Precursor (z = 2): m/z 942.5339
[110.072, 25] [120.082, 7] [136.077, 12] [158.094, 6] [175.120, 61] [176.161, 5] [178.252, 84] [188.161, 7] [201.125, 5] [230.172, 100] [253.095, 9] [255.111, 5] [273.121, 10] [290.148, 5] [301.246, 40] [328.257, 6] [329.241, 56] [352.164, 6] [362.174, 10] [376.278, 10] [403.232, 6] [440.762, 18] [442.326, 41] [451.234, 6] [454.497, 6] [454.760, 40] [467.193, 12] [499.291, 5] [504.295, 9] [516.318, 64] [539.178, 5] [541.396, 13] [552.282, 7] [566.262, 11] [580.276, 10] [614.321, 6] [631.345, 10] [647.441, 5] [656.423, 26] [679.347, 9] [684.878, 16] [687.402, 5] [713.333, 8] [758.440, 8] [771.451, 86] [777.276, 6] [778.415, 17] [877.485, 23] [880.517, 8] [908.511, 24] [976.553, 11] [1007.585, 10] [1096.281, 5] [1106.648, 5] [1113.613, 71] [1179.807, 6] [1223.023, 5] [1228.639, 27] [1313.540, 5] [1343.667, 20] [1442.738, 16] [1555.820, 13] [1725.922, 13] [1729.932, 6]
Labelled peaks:
m/z 175.120: y1 +R
m/z 290.148: y2 +D
m/z 403.232: y3 +L
m/z 516.318: y4 +L
m/z 631.345: y5 +D
m/z 778.415: y6 +F
m/z 877.485: y7 +V
m/z 976.553: y8 +V
m/z 1113.613: y9 +H
m/z 1228.639: y10 +D
m/z 1343.667: y11 +D
m/z 1442.738: y12 +V
m/z 1555.820: y13 +L
m/z 329.241: b1 +[TMT6plex]-V
m/z 442.326: b2 +L
m/z 541.396: b3 +V
m/z 656.423: b4 +D
m/z 771.451: b5 +D
m/z 908.511: b6 +H
m/z 1007.585: b7 +V
m/z 504.295: b7 2+
m/z 1106.648: b8 +V
m/z 684.878: b10 2+ +FD
m/z 158.094: y1-NH3
m/z 273.121: y2-NH3
m/z 499.291: y4-NH3
m/z 614.321: y5-NH3
m/z 301.246: a1
m/z 880.517: a6
m/z 253.095: internal-DH
m/z 352.164: internal-DHV
m/z 362.174: internal-VFD
m/z 451.234: internal-DHVV
m/z 467.193: internal-VDDH
m/z 110.072: Imm-H
m/z 120.082: Imm-F
m/z 230.172: whole tag
Proposed peptide: [TMT6plex]-VLVDDHVVFDLLDR
Certainty: confident
Formula: C83[13C]4H139N20[15N]O25
Theoretical neutral mass: 1883.0356 Da
Explained intensity: 74%
Backbone bonds with an ion: 13 of 13
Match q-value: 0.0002
From protein: ATPase (Dhaf_3829, B8FRT5)
Protein's organism: Desulfitobacterium hafniense
Observed mass: 1883.053 Da
Stretches of unproven order: none

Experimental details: Organism: Desulfitobacterium hafniense DCB-2. Experimental condition: strain: DCB-2; material: cells; extract: OFF-Gel peptide fraction; fraction: 01. Digestion enzyme: trypsin. Fragmentation by HCD; spectra measured on Orbitrap Fusion Lumos.